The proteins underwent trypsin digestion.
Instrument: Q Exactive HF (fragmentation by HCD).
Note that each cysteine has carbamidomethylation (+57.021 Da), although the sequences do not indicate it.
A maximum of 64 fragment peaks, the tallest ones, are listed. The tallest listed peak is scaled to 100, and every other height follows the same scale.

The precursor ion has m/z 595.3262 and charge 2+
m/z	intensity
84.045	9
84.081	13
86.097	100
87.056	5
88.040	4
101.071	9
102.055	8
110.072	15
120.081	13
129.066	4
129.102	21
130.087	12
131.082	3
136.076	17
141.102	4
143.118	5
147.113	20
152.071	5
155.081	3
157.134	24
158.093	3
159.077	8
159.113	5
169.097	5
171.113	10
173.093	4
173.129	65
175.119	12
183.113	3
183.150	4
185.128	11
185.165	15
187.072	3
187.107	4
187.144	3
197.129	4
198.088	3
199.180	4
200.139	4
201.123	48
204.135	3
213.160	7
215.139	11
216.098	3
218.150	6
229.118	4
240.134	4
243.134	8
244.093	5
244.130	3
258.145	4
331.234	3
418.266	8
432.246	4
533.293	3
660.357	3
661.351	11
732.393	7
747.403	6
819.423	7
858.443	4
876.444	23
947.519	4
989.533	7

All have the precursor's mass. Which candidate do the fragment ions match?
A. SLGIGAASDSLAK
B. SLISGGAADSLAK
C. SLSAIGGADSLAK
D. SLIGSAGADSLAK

Answer: D
Matches among the b and y ions: 9 for A, 9 for B, 8 for C and 11 for D.

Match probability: 99%
Marked peaks: 84.081 immonium K-NH3; 86.097 immonium L/I; 88.040 immonium D; 101.071 AG-CO internal; 129.066 AG internal; 129.102 y1-H2O; 130.087 y1-NH3; 131.082 SA-CO internal; 143.118 IG-CO internal; 147.113 y1; 157.134 LA-CO internal; 159.077 SA internal; 171.113 IG internal; 173.129 a2; 183.113 b2-H2O; 185.128 LA internal; 187.072 AD internal; 198.088 GSA-H2O internal; 200.139 y2-H2O; 201.123 b2; 216.098 GSA internal; 218.150 y2; 240.134 IGS-H2O internal; 244.093 GAD internal; 258.145 IGS internal; 331.234 y3; 418.266 y4; 533.293 y5; 661.351 y7; 732.393 y8; 819.423 y9; 876.444 y10; 989.533 y11